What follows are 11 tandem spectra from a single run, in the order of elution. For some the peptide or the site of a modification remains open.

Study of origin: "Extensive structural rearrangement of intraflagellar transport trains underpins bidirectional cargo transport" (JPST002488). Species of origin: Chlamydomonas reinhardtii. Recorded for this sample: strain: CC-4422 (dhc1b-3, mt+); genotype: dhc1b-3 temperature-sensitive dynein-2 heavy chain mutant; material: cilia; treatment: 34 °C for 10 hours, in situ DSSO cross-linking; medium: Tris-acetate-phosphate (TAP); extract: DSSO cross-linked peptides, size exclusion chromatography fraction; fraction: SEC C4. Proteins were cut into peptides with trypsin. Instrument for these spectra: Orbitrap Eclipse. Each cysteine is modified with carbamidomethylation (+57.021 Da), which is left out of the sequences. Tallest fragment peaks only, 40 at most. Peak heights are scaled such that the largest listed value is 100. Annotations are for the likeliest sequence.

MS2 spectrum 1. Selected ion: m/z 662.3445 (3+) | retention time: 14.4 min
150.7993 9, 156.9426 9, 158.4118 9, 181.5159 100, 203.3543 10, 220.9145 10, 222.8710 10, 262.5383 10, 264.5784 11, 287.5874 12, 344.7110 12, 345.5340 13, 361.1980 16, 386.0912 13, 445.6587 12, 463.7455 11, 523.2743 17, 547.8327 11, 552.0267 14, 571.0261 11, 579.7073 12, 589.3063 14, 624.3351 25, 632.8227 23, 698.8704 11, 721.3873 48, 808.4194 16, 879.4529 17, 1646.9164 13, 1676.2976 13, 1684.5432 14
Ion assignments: none
Best candidate: no peptide assigned

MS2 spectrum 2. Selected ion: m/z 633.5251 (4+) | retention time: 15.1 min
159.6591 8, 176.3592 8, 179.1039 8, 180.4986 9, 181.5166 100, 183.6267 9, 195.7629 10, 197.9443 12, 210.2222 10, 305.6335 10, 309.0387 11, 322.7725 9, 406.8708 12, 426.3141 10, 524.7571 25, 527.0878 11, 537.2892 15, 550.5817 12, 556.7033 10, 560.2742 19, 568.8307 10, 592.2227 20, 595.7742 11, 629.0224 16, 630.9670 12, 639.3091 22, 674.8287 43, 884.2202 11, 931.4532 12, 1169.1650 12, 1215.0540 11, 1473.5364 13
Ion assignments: none
Best candidate: unknown

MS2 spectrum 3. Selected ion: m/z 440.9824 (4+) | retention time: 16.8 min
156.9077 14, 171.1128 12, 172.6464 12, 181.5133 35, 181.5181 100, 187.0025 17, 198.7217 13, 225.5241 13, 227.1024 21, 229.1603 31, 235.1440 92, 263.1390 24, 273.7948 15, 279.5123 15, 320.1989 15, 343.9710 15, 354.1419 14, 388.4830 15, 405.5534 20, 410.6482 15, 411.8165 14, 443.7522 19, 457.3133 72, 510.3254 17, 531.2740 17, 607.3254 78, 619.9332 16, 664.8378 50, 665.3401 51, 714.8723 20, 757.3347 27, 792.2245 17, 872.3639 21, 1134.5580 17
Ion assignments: none
Best candidate: unassigned

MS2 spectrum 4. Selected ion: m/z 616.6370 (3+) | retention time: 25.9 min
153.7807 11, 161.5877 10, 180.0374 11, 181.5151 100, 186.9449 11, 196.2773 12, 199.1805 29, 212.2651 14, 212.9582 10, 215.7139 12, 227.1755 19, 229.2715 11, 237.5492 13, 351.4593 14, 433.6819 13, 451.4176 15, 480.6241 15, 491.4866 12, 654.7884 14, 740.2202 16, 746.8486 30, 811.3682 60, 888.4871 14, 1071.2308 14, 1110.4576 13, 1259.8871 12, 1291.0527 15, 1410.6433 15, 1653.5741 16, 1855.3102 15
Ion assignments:
y12^2: 654.7884
y14^2 +LA: 746.8486
y15^2 +E: 811.3682
b2 +LI: 227.1755
a2: 199.1805
Best candidate: LIELASCAGACNKDTPK
Confidence in the match: toss-up, 60%
Other contenders: another sequence or form - toss-up, 40%

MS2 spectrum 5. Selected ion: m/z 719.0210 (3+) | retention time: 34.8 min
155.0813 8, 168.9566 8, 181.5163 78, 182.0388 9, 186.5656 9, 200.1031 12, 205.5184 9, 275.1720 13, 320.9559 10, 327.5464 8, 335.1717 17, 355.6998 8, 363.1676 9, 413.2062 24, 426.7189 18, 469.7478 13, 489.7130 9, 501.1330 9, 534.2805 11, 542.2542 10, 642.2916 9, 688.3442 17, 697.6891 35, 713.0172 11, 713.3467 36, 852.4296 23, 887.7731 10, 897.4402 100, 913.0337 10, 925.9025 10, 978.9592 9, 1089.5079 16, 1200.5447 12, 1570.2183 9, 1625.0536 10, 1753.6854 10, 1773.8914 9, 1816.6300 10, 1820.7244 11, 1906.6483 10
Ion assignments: none
Best candidate: no confident match

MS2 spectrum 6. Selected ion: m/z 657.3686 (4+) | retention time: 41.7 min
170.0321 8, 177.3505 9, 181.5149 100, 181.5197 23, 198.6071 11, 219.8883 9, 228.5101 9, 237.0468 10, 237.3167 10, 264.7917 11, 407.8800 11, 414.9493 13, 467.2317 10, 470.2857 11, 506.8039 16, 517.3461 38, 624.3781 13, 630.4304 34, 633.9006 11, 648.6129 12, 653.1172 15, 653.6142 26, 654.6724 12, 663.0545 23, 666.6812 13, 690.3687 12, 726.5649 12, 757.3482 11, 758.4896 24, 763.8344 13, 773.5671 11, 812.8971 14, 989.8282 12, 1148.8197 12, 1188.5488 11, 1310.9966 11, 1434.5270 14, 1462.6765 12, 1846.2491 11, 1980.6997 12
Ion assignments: none
Best candidate: not identified

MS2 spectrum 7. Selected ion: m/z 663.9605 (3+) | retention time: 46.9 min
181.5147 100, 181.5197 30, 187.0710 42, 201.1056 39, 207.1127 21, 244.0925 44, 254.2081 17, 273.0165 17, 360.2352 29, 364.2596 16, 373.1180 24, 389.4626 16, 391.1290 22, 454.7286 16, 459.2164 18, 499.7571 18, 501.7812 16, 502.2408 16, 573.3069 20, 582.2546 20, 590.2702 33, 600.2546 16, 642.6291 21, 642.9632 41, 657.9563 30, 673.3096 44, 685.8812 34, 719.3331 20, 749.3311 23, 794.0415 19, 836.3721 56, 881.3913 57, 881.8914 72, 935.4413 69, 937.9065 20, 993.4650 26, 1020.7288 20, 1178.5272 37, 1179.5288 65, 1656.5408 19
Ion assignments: none
Best candidate: unassigned

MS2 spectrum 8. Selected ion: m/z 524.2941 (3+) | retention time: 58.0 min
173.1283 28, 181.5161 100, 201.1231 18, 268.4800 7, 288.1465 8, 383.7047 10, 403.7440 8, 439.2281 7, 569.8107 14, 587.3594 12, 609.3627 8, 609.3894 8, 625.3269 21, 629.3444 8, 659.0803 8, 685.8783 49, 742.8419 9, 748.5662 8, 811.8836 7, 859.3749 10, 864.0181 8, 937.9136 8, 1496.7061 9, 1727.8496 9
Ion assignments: none
Best candidate: no confident match

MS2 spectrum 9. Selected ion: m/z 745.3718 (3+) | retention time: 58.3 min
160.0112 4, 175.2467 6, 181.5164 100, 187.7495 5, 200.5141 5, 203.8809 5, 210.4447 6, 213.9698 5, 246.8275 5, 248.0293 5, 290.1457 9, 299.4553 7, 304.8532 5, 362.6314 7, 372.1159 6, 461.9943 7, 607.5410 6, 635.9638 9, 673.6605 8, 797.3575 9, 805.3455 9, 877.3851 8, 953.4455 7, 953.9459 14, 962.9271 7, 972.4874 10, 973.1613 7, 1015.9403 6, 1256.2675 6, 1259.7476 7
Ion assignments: none
Best candidate: none found

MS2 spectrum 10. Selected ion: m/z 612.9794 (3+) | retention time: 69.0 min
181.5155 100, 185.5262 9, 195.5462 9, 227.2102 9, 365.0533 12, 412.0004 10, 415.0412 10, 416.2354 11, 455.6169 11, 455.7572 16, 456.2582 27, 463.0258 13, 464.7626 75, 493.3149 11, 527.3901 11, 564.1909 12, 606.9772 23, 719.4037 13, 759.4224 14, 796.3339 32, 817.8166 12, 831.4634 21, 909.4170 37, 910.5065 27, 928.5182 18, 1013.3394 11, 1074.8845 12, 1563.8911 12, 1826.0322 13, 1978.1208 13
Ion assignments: none
Best candidate: no reliable match

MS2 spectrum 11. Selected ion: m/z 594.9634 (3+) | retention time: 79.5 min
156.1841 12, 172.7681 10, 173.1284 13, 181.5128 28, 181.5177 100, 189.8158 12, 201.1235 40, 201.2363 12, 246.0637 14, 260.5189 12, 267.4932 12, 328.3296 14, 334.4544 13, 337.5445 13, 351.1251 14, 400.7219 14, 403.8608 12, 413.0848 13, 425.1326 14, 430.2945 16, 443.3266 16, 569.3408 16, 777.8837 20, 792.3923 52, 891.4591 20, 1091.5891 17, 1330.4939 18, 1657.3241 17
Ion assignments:
y7: 792.3923
y8 +V: 891.4591
y13^2: 777.8837
a2: 201.1235
Best candidate: DILNLCYVCESVGLK
Confidence in the match: toss-up, 60%
Other contenders: another sequence or form - toss-up, 40%